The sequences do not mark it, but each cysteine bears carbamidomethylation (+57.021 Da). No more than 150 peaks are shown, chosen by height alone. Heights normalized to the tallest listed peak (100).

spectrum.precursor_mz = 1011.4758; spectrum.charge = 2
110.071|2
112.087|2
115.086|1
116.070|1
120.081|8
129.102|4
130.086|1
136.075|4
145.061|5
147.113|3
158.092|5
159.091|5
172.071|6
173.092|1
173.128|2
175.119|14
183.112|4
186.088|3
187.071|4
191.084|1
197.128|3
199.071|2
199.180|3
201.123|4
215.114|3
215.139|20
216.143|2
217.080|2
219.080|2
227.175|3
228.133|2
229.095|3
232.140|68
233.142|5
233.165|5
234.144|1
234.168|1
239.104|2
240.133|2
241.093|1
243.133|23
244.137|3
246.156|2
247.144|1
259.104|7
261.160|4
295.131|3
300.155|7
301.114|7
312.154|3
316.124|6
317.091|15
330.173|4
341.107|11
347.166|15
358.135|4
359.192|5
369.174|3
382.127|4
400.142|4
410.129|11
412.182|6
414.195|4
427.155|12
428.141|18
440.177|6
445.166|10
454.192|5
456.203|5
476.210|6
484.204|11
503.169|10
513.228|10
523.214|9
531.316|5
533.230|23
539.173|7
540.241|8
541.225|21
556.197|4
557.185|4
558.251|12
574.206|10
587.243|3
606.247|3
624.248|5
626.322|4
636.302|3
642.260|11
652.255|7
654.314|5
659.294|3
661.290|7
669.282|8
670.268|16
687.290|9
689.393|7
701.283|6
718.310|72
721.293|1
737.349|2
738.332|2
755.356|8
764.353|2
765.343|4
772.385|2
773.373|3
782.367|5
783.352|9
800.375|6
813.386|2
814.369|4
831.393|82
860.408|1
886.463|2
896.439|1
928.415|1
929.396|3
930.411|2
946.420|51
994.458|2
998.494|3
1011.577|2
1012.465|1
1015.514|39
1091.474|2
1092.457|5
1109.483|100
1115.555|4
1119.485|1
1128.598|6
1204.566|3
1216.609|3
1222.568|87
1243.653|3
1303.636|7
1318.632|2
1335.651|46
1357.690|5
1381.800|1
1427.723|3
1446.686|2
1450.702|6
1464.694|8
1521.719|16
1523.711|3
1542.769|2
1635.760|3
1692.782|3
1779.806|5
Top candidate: LESGNGEIIYDIGQGEDGR - 99%
Formula: C84H132N24O34 | Intensity explained: 68% | Bond coverage: 17 of 18 | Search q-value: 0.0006 | Neutral mass: 2020.937 Da | Order not fixed by the main ion series: L1-E2
Peaks accounted for:
immonium R-NH3: 112.087
immonium Y: 136.075
internal-SG: 145.061
y1-NH3: 158.092
internal-GN: 172.071
y1: 175.119
internal-GQ: 186.088
internal-GE: 187.071
internal-ES-H2O: 199.071
internal-II-CO: 199.180
y2-NH3: 215.114
a2: 215.139
a2 13C: 216.143
internal-ES: 217.080
internal-II: 227.175
y2: 232.140
y2 13C: 233.142
y2 13C2: 234.144
internal-SGN-H2O: 241.093
b2: 243.133
b2 13C: 244.137
internal-SGN: 259.104
internal-GEI: 300.155
internal-NGE: 301.114
b3-H2O: 312.154
internal-SGNG: 316.124
y3: 347.166
internal-GNGE: 358.135
b4-H2O: 369.174
internal-NGEI: 414.195
y4: 476.210
b5-NH3: 484.204
y5: 533.230
b6-H2O: 540.241
b6-NH3: 541.225
b6: 558.251
a7: 659.294
y6: 661.290
b7-H2O: 669.282
b7-NH3: 670.268
b7: 687.290
y7-NH3: 701.283
y7: 718.310
a8: 772.385
b8-H2O: 782.367
b8-NH3: 783.352
b8: 800.375
y8-H2O: 813.386
y8-NH3: 814.369
y8: 831.393
b9-NH3: 896.439
y9-H2O: 928.415
y9-NH3: 929.396
y9: 946.420
y10-H2O: 1091.474
y10-NH3: 1092.457
y10: 1109.483
y11-H2O: 1204.566
y11: 1222.568
y12-NH3: 1318.632
y12: 1335.651
y13-H2O: 1446.686
y13: 1464.694
y14: 1521.719
y15: 1635.760
y16: 1692.782
y17: 1779.806

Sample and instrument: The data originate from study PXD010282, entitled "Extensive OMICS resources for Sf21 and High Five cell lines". Species in the dataset: Spodoptera frugiperda and Trichoplusia ni. Sample conditions: strain: Sf21; material: cells; extract: tryptic peptides, high pH reversed-phase prefractionated; method: MaxQuant Andromeda peak list, HCD FTMS. Digestion: trypsin. Processing: isotope clusters collapsed and converted to charge 1; other peaks left as measured.